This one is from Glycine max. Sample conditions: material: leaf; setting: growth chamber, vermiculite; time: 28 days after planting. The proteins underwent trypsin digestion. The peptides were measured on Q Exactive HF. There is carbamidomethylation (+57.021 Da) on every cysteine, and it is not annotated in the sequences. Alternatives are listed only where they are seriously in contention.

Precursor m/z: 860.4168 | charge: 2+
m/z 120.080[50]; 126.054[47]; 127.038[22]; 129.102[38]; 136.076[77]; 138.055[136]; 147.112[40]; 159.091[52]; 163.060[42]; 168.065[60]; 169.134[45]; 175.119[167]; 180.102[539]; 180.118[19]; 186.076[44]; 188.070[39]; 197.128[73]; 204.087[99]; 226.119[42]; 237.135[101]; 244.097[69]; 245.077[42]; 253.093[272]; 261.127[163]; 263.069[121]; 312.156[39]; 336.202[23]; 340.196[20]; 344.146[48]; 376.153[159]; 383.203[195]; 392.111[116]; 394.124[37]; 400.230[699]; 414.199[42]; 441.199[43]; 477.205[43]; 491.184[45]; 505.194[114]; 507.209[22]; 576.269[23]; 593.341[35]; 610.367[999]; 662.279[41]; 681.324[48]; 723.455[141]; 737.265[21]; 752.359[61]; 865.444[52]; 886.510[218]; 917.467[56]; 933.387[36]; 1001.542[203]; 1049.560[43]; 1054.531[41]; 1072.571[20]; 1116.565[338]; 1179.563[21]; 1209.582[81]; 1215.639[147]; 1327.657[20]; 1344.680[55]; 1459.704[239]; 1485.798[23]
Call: LM(ox)DEVDDYIPIPQR - 99%
PTMs: oxidation on M2 | Theoretical neutral mass: 1718.8185 Da | Bond coverage: 10 of 13 | Precursor neutral mass: 1718.819 Da | Residues the ladder does not order: L1-M2, P10-I11, P12-Q13
Assigned peaks: {"immonium Y": 136.076, "y1": 175.119, "b2-CH4SO": 197.128, "internal-PQ": 226.119, "internal-DE": 245.077, "b2": 261.127, "internal-M(ox)D": 263.069, "b3-CH4SO": 312.156, "internal-DEV": 344.146, "b3": 376.153, "y3-NH3": 383.203, "internal-M(ox)DE": 392.111, "internal-DDY": 394.124, "y3": 400.230, "b4-CH4SO": 441.199, "internal-M(ox)DEV": 491.184, "b4": 505.194, "internal-DDYI": 507.209, "y5-NH3": 593.341, "y5": 610.367, "y6": 723.455, "y7": 886.510, "b8-CH4SO": 933.387, "y8": 1001.542, "y9": 1116.565, "y10": 1215.639, "y11-NH3": 1327.657, "y11": 1344.680, "y12": 1459.704}